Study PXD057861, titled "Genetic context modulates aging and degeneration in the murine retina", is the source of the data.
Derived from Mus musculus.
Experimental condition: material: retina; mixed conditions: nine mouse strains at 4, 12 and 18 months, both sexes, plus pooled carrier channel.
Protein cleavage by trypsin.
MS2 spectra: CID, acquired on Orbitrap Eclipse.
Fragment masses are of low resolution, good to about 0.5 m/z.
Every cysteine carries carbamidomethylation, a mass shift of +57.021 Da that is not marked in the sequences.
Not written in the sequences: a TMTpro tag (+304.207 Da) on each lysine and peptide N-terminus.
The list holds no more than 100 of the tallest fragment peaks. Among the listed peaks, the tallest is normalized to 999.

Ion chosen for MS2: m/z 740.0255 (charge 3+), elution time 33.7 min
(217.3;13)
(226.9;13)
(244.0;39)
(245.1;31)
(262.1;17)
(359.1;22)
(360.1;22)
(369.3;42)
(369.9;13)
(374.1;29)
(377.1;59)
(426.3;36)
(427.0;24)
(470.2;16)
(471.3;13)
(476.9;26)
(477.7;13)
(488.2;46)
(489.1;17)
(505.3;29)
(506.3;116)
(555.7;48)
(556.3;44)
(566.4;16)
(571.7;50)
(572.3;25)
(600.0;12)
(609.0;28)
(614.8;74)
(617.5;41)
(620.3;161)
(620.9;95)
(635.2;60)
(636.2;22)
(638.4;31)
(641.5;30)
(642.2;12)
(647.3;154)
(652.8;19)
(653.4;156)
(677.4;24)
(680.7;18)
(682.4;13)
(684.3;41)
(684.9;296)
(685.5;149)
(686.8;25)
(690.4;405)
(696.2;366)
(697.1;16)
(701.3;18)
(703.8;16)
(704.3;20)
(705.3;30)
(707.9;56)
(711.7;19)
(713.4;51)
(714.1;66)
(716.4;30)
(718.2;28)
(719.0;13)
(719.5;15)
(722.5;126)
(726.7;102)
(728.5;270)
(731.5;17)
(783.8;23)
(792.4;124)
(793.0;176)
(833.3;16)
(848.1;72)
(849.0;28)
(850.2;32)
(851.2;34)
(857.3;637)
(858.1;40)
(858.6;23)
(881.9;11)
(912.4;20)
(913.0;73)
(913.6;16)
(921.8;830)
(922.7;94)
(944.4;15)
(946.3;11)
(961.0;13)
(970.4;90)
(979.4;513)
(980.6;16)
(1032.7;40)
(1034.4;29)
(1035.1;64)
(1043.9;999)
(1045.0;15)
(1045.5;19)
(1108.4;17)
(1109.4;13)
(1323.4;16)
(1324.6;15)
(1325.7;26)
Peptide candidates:
- KNTGTEETNEEDEN (prob. 99%)
Modified residues: only the fixed ones; Monoisotopic mass: 2217.0530 Da; Mass error: +0.7 ppm; Matched intensity: 53%; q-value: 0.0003; Protein match: Guanylate cyclase soluble subunit beta-1 (Gucy1b1, O54865); Location: 607-620; Organism: Mus musculus
Peak annotations: 244.0 (y2-H2O) | 359.1 (y3-H2O) | 369.3 (b1^2) | 377.1 (y3) | 476.9 (b3^2) | 488.2 (y4-H2O) | 489.1 (y4-H2O M+1) | 505.3 (b4^2) | 506.3 (y4) | 620.3 (b6^2) | 635.2 (y5) | 636.2 (y5 M+1) | 684.9 (b7^2) | 726.7 (b8-H2O^2) | 792.4 (b9^2) | 850.2 (y7) | 857.3 (b10^2) | 921.8 (b11^2) | 970.4 (b12-H2O^2 or b12-NH3^2) | 979.4 (y8) | 1043.9 (b13^2)